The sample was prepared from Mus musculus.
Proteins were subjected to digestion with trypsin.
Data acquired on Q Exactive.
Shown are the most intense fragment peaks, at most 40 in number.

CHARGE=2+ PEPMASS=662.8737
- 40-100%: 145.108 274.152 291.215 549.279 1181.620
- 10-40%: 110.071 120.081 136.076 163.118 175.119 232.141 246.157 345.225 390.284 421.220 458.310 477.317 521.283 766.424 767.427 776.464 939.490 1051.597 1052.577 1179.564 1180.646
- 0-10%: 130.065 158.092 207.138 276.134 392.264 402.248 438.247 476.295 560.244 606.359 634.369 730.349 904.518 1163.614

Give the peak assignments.
ion	m/z
y1 +K(+144.10)	291.215
y2 +V	390.284
y3 +S	477.317
y4 +E	606.359
y6 +LG	776.464
y7 +Q	904.518
y8 +F	1051.597
b1 +(+144.10)-E	274.152
b2 +F	421.220
b3 +Q	549.279
a1	246.157
a3	521.283
int FQ	276.134
imm. F	120.081
tag ion	145.108

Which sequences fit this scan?
- (+144.10)-EFQLGESVK(+144.10) | 0.99

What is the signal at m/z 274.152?
The ion b1 gives the peak at m/z 274.152; it corresponds to the first residue (E), charge 1+.